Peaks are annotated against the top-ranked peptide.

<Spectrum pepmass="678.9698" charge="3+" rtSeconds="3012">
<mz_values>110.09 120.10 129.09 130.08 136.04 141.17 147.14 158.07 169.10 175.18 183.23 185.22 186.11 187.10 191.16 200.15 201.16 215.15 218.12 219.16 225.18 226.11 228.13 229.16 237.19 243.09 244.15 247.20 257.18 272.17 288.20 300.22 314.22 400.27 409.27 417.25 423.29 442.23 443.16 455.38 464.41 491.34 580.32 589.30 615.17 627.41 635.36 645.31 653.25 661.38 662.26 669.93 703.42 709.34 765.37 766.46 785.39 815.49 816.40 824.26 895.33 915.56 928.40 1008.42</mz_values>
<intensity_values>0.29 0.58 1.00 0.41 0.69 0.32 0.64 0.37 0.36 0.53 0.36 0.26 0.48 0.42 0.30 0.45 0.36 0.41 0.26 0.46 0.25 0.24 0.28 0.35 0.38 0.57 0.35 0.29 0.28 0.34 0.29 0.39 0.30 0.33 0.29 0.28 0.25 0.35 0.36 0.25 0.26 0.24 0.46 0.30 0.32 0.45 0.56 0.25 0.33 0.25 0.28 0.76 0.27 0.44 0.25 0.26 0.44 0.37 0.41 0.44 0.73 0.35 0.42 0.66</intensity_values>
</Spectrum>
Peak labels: y1 = 175.18 | y3 = 417.25 | y4 = 580.32 | y5 = 709.34 | y6 = 824.26 | y7 = 895.33 | y8 = 1008.42 | y12++ = 765.37 | b2 = 219.16 | b2++ = 110.09 | b4++ = 225.18 | b6 = 653.25 | b8 = 928.40 | a2 = 191.16 | imm F = 120.10 | imm Y = 136.04
Sequences that fit:
1. FATEGM[Oxidation]M[Oxidation]QVLADEYQNR: 99%
PTMs: oxidation on M6 and oxidation on M7
Formula: C85H131N23O31S2
Error: +2.6 ppm
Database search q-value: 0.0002

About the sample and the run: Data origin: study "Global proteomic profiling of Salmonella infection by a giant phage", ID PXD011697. Source organism: Salmonella phage SPN3US. The sample: material: cells; medium: M9CA medium with glucose. Proteins were proteolysed with trypsin. Source instrument: Orbitrap Fusion Lumos. Fragments were measured at unit resolution, so match them within 0.5 m/z.